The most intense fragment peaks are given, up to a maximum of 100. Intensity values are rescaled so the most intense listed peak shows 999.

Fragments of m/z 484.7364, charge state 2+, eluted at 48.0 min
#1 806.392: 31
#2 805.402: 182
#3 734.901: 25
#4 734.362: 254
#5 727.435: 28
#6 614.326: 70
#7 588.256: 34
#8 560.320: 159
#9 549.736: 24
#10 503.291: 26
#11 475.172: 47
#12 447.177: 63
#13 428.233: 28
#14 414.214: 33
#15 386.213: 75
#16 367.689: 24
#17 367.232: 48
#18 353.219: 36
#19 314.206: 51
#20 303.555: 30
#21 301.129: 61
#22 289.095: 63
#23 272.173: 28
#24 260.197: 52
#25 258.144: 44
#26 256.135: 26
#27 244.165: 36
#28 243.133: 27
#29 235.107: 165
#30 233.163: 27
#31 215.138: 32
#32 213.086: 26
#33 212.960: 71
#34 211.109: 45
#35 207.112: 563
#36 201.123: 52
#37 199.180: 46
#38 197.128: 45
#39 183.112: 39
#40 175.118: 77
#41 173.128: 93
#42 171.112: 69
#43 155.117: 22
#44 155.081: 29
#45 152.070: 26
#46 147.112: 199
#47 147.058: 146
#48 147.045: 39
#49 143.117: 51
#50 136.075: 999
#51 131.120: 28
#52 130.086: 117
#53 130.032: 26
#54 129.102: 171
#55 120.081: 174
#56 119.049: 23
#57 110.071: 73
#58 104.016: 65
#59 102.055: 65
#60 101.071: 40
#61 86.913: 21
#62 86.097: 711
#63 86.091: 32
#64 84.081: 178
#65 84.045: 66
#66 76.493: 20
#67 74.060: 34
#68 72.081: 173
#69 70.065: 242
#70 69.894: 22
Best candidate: YAC[Propionamide]GGWLK [strong]; or YAC[Propionamide]GGWIK [very weak]
Leucine and isoleucine cannot be told apart here.
Elemental formula: C45H65N11O11S; Theoretical neutral mass: 967.4586 Da; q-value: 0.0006; Order not fixed by the main ion series: G5-W6
Interpreted peaks (best match): Y immonium (136.075), L/I immonium (86.097), a2+ (207.112), y6+ (734.362), y1+ (147.112), y7+ (805.402), K-NH3 immonium (84.081), y1-H2O+ (129.102), b2+ (235.107), y5+ (560.320), y1-NH3+ (130.086), internal C[Propionamide]GG (289.095), internal GGW (301.129), y2+ (260.197), internal C[Propionamide]GGW (475.172), internal GGWL (414.214), y4+ (503.291), y6++ (367.689)

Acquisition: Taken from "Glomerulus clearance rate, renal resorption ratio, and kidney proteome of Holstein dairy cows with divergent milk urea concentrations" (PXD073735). The material is from Bos taurus. The protease here was trypsin. Instrument for these spectra: Q Exactive HF.